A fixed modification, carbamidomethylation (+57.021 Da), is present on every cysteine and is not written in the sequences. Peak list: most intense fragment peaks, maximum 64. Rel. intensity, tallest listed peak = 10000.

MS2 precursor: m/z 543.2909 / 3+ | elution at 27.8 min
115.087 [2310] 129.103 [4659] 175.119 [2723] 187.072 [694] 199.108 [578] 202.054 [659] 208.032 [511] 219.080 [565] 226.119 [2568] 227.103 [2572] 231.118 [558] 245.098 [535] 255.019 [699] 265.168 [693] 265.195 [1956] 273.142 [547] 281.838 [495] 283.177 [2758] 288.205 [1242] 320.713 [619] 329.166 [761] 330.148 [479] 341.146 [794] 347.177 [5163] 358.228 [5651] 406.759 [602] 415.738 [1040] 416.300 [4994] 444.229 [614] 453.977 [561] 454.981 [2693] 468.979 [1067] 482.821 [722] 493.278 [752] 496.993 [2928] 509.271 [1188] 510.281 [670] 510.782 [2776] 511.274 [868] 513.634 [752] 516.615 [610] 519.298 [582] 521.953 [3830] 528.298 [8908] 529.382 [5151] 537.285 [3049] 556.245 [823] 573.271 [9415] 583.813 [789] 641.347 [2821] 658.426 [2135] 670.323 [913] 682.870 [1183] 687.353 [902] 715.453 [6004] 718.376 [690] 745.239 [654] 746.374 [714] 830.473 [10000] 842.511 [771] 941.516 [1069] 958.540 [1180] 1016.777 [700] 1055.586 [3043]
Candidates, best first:
1. KAM[+15.9949]PEPQDGELKIR, probability 0.99
Modifications: oxidation on M3
Theoretical neutral mass: 1626.8399 Da
Backbone bonds with an ion: 11 of 13
Protein match: Synaptic vesicle membrane protein VAT-1 homolog-like (VAT1L, Q9HCJ6)
Residues: 61-74
Neutral mass: 1626.851 Da
Residues the ladder does not order: K1-M3
Assigned peaks:
175.119 → y1
187.072 → int. GE
199.108 → int. PE-CO
219.080 → int. AM[+15.9949]
226.119 → int. PQ
227.103 → int. PE
245.098 → int. M[+15.9949]P
265.195 → y4(2+)
283.177 → b3-CH4SO
288.205 → y2
320.713 → y5-H2O(2+)
329.166 → b3-H2O
330.148 → b3-NH3
341.146 → int. PQD
347.177 → b3
358.228 → y6(2+)
415.738 → y7(2+)
416.300 → y3
444.229 → b4
509.271 → b5-CH4SO
519.298 → y9-H2O(2+)
521.953 → precursor-CH4SO(3+)
528.298 → y9(2+)
529.382 → y4
537.285 → precursor-H2O(3+)
556.245 → b5-NH3
573.271 → b5
583.813 → y10-H2O(2+)
641.347 → y11(2+)
658.426 → y5
670.323 → b6
715.453 → y6
718.376 → b13-H2O(2+)
830.473 → y7
941.516 → y8-NH3
958.540 → y8
1055.586 → y9

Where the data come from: Sample: Homo sapiens. The proteins had been digested by trypsin. Ion dissociation was performed by HCD.